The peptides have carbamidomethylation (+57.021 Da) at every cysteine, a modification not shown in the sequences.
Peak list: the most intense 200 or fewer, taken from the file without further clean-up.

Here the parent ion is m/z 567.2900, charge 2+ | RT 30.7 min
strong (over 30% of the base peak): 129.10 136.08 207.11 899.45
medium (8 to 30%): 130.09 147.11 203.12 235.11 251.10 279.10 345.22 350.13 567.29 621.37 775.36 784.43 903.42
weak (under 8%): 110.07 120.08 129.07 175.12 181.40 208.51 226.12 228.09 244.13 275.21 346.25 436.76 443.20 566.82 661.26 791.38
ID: AYDYFQAKK - very likely
PTMs: none; Elemental formula: C54H76N12O15; Calculated mass: 1132.5553 Da; Matched intensity: 76%; Precursor neutral mass: 1132.565 Da; Order not shown by the fragments: A1-Y2, F5-Q6
Assigned peaks: 120.08 -> imm(F); 129.10 -> y1-H2O; 130.09 -> y1-NH3; 136.08 -> imm(Y); 147.11 -> y1; 207.11 -> a2; 235.11 -> b2; 251.10 -> YD-CO internal; 275.21 -> y2; 279.10 -> YD internal; 346.25 -> y3; 350.13 -> b3; 621.37 -> y5; 784.43 -> y6; 899.45 -> y7

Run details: The sample under study is from Homo sapiens. Sample conditions: run type: fraction series; material: kidney cortex biopsy, pooled; fraction: gel slice 11. Cleaved with trypsin. Measurements were performed with Q Exactive HF as the instrument.